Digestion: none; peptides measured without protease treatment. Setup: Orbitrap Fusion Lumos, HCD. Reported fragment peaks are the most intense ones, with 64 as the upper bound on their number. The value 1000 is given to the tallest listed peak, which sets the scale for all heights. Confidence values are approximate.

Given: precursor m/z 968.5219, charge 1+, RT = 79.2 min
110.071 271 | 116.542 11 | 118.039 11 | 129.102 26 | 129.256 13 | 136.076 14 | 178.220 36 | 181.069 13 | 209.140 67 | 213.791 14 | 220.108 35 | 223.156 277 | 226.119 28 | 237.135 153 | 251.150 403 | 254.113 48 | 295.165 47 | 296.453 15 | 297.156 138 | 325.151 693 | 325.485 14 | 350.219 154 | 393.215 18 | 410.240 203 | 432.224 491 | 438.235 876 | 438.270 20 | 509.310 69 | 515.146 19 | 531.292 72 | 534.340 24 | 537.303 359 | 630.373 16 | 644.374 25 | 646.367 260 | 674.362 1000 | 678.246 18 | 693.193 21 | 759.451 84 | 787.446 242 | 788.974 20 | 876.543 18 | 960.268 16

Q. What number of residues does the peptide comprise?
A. 9 residues long.

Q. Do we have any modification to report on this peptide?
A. Modified: yes (cyclisation to pyroglutamate on the N-terminus).

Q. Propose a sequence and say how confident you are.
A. [Gln->pyro-Glu]-QAAALVHIY 99%

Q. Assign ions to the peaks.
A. y2 at 295.165; y3 at 432.224; y4 at 531.292; y5 at 644.374; b3 at 254.113; b4 at 325.151; b5 at 438.235; b6 at 537.303; b7 at 674.362; b8 at 787.446; a3 at 226.119; a4 at 297.156; a5 at 410.240; a6 at 509.310; a7 at 646.367; a8 at 759.451; int(VH-CO) at 209.140; int(HI-CO) at 223.156; int(VH) at 237.135; int(HI) at 251.150; int(LVH) at 350.219; H immonium at 110.071; Y immonium at 136.076

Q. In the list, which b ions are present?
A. b3, b4, b5, b6, b7 and b8.

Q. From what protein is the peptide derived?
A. Aldehyde oxidase (AOX1, Q06278), residues 1025 to 1033.